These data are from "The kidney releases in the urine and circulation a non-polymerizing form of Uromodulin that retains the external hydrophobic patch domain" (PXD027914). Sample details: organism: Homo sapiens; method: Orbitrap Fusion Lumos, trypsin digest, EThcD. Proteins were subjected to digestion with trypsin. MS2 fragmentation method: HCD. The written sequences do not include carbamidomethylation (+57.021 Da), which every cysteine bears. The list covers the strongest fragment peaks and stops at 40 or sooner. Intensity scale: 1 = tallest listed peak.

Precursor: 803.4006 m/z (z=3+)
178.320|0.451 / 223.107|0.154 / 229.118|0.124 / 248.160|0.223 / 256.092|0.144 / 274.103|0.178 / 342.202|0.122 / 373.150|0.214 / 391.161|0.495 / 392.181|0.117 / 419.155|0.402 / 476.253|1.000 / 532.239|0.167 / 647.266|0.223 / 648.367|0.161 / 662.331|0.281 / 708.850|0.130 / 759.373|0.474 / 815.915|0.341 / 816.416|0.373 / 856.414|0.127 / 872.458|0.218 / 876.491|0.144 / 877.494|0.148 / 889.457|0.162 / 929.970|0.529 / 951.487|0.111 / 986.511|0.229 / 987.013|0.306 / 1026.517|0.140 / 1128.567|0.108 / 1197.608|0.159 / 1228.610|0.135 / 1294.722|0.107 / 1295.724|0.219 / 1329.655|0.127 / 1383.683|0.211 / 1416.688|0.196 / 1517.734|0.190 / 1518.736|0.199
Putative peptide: EGSYLDLLTSTTTHNIWPMTK, probability 0.99
Modified residues: none
Molecular formula: C107H166N26O35S
Theoretical neutral mass: 2407.1730 Da
Error: +2.9 ppm
Bond coverage: 14 of 20
Order not shown by the fragments: E1-S3, N15-I16, P18-M19, T20-K21
Explained peaks: 229.118 is internal LD, 248.160 is y2+, 256.092 is b3-H2O+, 274.103 is b3+, 342.202 is internal LDL, 392.181 is internal YLD, 419.155 is b4-H2O+, 476.253 is y4+, 532.239 is b5-H2O+, 647.266 is b6-H2O+, 662.331 is y5+, 708.850 is y12++, 759.373 is y13++, 815.915 is y14++, 816.416 is y14++ isotope, 872.458 is y15++, 889.457 is y7+, 929.970 is y16++, 986.511 is y17++, 987.013 is y17++ isotope, 1026.517 is y8+, 1228.610 is y10+, 1329.655 is y11+, 1416.688 is y12+, 1517.734 is y13+, 1518.736 is y13+ isotope